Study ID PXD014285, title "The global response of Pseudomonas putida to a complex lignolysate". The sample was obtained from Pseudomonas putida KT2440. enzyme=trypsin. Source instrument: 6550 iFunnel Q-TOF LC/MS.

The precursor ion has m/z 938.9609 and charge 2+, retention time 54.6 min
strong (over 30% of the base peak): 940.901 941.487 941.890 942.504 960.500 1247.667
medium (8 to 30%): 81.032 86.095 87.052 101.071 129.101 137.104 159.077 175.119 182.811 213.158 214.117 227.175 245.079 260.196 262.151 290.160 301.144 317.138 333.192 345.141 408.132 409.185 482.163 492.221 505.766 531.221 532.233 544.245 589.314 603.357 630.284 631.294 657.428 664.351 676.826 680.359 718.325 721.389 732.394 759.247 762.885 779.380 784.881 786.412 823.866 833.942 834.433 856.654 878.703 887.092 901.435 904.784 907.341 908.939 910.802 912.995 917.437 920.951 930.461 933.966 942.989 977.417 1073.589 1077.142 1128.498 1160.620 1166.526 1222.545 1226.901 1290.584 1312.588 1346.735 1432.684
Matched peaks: Imm-L/I at 86.10 | b2 at 159.08 | y1 at 175.12 | y2 at 262.15 | b4 at 345.14 | b5 at 531.22 | y5 at 603.36 | b6 at 630.28 | y6 at 732.39 | b9 at 917.44 | parent-NH3++ at 930.46 | y8-H2O at 942.50 | y8 at 960.50 | y9 at 1073.59 | y10 at 1160.62 | y11 at 1247.67 | y12 at 1346.74
Suggested sequence: TGGEWVSSLDLEDLISR - 99%
Elemental formula: C81H129N21O30
Theoretical neutral mass: 1875.9214 Da
Bonds covered: 11 of 16
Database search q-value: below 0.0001
Protein: Medium-chain-fatty-acid CoA ligase (PP_0763, Q88PT5)
Species: Pseudomonas putida
Observed mass: 1875.907 Da